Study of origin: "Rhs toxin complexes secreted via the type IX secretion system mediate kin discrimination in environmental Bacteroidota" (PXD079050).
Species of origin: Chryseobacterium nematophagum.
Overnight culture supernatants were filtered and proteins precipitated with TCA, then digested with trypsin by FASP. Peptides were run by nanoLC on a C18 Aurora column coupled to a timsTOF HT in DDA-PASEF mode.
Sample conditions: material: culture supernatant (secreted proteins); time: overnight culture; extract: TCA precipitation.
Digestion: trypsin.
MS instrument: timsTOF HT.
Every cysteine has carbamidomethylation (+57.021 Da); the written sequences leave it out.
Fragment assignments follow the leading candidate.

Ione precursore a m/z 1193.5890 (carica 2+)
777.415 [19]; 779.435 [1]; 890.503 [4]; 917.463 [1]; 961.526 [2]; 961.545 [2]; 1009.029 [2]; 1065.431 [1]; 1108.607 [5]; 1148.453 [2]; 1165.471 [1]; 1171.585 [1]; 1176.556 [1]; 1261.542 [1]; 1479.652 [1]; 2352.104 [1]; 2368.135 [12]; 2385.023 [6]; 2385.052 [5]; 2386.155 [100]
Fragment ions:
p 2386.16
y6 777.42
y9 1108.61
y7 890.50
y8 961.53
b11-17 1148.45
b12-17 1261.54
b14-17 1479.65
b11 1165.47
Candidates, best first:
  QSGAETNDFNTIFALPEYIQK | 90%
Modified residues: none
Monoisotopic mass: 2385.1489 Da
Precursor error: +6.1 ppm
Backbone bonds with an ion: 5 of 20
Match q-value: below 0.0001
Measured neutral mass: 2385.163 Da
Residues the ladder does not order: Q1-T11, P16-K21